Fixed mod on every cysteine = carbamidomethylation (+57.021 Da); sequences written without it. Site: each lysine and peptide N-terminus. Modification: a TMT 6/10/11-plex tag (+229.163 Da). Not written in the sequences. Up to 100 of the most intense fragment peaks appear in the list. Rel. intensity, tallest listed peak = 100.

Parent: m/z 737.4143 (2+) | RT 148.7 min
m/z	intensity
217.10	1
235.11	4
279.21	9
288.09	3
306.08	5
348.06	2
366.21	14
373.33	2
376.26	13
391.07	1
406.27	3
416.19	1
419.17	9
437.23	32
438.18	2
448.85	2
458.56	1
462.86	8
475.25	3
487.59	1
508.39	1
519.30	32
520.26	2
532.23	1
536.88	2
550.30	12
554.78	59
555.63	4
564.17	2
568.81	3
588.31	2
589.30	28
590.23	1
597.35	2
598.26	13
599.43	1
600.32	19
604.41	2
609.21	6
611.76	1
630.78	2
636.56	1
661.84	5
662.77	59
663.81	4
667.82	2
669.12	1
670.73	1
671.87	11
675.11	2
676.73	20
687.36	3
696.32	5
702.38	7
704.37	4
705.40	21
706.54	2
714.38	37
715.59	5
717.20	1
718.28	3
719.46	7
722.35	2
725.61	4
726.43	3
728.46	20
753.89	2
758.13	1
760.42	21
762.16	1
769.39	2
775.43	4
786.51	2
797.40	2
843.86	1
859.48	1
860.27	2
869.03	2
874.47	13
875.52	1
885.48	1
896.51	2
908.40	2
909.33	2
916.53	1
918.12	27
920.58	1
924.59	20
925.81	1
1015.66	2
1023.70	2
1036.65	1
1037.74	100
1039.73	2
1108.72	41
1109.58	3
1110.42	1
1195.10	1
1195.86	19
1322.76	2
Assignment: ADAINPLIASM[+15.9949]L - near certain, 99%
Modifications: oxidation on M11; Error: +2.0 ppm; Backbone bonds with an ion: 6 of 11; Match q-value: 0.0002; Observed mass: 1472.814 Da; Stretches of unproven order: A1-I4, P6-L7, M11-L12
Peak annotations: {"279.21": "y2", "366.21": "y3", "437.23": "y4", "550.30": "y5", "760.42": "y7", "874.47": "y8", "600.32": "b4", "714.38": "b5", "924.59": "b7", "1037.74": "b8", "1108.72": "b9", "1195.86": "b10", "419.17": "y4-H2O", "696.32": "b5-H2O", "728.46": "p-H2O^2", "438.18": "y4 M+1", "875.52": "y8 M+1", "1109.58": "b9 M+1"}

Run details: The origin of the sample is Paratrimastix pyriformis. Recorded for this sample: material: cells; tmt channels: differential centrifugation subcellular fractions (LOPIT). Protease for the digest: trypsin. MS2 spectra: CID, acquired on Orbitrap Fusion. Low-resolution MS/MS; allow 0.5 m/z on fragment masses.